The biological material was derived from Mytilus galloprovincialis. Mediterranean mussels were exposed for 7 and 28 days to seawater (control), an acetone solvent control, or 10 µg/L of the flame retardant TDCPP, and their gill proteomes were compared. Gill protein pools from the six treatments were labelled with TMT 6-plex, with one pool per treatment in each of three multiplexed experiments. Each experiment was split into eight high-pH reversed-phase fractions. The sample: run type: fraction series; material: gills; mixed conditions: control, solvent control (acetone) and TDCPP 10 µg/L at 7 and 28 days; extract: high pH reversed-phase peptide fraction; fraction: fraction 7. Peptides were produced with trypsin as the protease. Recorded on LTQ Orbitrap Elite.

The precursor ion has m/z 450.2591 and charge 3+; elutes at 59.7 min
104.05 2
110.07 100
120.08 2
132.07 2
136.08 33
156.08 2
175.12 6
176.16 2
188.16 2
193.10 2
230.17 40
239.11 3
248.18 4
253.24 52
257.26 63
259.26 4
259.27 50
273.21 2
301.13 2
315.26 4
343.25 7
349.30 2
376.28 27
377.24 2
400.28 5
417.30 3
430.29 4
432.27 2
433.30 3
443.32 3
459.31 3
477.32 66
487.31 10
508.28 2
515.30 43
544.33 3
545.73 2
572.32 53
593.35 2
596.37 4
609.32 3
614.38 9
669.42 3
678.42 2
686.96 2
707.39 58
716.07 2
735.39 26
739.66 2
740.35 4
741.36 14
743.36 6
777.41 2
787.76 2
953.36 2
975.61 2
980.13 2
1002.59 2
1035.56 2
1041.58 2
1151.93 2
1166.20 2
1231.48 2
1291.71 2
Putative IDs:
- [+229.1629]-LGDGYHTK[+229.1629] - 99%
Mods: a TMT 6/10/11-plex tag on the N-terminus and a TMT 6/10/11-plex tag on K8
Formula: C55[13C]8H99N13[15N]2O17
Protein: Large subunit ribosomal protein L3e (MGAL_10B086701, A0A8B6D622)
Location: 289-296
Taxon: Mytilus galloprovincialis
Observed mass: 1347.755 Da
Ions assigned: 110.07 imm H, 136.08 imm Y, 230.17 intact tag, 239.11 int HT, 301.13 int YH, 315.26 a1, 343.25 b1, 376.28 y1, 400.28 b2, 459.31 y2-H2O, 477.32 y2, 487.31 a3, 515.30 b3, 544.33 a4, 572.32 b4, 596.37 y3-H2O, 614.38 y3, 707.39 a5, 735.39 b5